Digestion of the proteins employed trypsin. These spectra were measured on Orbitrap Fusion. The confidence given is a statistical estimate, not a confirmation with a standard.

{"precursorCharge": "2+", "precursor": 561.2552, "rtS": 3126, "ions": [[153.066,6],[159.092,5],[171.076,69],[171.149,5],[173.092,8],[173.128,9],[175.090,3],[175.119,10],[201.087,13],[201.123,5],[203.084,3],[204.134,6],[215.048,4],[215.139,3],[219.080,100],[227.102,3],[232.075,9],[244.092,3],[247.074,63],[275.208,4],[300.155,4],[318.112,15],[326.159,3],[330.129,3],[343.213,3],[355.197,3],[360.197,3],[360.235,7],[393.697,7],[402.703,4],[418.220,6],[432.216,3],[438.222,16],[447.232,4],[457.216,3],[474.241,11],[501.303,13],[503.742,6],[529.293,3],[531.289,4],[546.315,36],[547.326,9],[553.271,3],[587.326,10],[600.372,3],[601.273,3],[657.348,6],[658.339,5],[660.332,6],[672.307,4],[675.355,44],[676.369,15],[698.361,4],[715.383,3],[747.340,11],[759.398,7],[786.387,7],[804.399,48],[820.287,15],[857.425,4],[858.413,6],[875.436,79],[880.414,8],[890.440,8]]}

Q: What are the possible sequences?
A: DMAEEWRGK
Chance of being right: 0.99

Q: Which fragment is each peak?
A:
m/z 204.134: y2+
m/z 360.235: y3+
m/z 546.315: y4+
m/z 675.355: y5+
m/z 804.399: y6+
m/z 402.703: y6++
m/z 875.436: y7+
m/z 438.222: y7++
m/z 503.742: y8++
m/z 247.074: b2+
m/z 318.112: b3+
m/z 529.293: y4-NH3+
m/z 657.348: y5-H2O+
m/z 786.387: y6-H2O+
m/z 393.697: y6-H2O++
m/z 857.425: y7-H2O+
m/z 858.413: y7-NH3+
m/z 219.080: a2+
m/z 173.092: internal AE-CO
m/z 175.090: internal MA-CO
m/z 201.087: internal AE
m/z 203.084: internal MA
m/z 330.129: internal AEE
m/z 601.273: internal EEWR
m/z 159.092: imm(W)
Probably co-isolated: AC[Carbamidomethyl]MVEVAGER/2 at m/z 561.26, with y1+ 175.119, b2+ 232.075, y4+ 432.216, y5+ 531.289, y6+ 660.332, y7+ 759.398, y8+ 890.440